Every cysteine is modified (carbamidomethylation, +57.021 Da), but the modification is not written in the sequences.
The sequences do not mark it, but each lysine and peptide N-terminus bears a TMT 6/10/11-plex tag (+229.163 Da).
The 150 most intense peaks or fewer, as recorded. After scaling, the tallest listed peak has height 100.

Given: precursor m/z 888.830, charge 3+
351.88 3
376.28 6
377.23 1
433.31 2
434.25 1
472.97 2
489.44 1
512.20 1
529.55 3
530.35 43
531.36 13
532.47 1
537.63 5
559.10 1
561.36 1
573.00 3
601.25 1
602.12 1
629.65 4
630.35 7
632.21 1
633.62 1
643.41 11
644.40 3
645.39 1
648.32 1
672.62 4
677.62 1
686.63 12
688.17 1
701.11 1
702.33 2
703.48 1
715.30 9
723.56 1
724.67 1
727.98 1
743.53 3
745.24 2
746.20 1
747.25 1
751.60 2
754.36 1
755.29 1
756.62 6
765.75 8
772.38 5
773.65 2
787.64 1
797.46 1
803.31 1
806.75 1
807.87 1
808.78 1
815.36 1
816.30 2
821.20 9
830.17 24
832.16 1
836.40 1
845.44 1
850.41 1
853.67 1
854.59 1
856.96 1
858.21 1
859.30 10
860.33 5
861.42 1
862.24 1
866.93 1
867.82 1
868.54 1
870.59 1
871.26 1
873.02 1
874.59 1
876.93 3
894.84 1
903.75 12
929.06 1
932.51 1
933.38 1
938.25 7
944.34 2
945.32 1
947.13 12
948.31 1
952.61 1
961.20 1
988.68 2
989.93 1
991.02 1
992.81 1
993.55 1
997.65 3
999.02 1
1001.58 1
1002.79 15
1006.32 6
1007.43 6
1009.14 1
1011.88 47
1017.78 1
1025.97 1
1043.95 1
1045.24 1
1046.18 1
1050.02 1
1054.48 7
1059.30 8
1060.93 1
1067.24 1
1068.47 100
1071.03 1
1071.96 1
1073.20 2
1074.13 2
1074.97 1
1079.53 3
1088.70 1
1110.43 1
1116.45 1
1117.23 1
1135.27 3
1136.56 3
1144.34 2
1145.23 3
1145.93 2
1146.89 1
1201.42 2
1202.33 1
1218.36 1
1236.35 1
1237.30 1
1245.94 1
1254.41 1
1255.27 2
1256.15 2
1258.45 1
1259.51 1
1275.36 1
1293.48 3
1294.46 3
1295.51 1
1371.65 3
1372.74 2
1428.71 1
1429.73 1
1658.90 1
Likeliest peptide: KDLEEAGGLGTEFSELPGK
How sure: 0.99
Monoisotopic mass: 2663.4626 Da; Share of listed intensity explained: 68%; Bonds covered: 12 of 18; From protein: Nestin (NES, P48681); Protein positions: 1142-1160; Protein's organism: Homo sapiens; Order not shown by the fragments: K1-D2, L3-A6, G7-L9
Labelled peaks: b(16)(2+) at 1068.47; b(15)(2+) at 1011.88; y(3) at 530.35; b(12)(2+) at 830.17; b(15)-H2O(2+) at 1002.79; y(3) iso1 at 531.36; b(13)(2+) at 903.75; b(14)(2+) at 947.13; b(9)(2+) at 686.63; y(4) at 643.41; y(6) at 859.30; b(10)(2+) at 715.30; b(12)-H2O(2+) at 821.20; b(16)-H2O(2+) at 1059.30; b(11)(2+) at 765.75; y(1) at 376.28; y(5) at 772.38; y(6) iso1 at 860.33; y(4) iso1 at 644.40; b(18)(2+) at 1145.23; b(2)(2+) at 351.88; y(10) at 1293.48; b(6)(2+) at 573.00; b(9) at 1371.65; y(2) at 433.31; b(2) at 702.33; b(9) iso1 at 1372.74; y(1) iso1 at 377.23; b(2) iso1 at 703.48; y(2) iso1 at 434.25

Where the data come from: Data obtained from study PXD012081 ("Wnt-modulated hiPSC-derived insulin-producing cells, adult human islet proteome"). The sample was obtained from Homo sapiens. Sample conditions: run type: fraction series; material: hiPSC-derived pancreatic endocrine cells and adult pancreatic islets (mixed in TMT pool); extract: basic pH reversed-phase peptide fraction. Protein digestion was performed with trypsin. Acquisition: CID on Orbitrap Fusion. The fragment scans are low resolution (about ±0.5 m/z).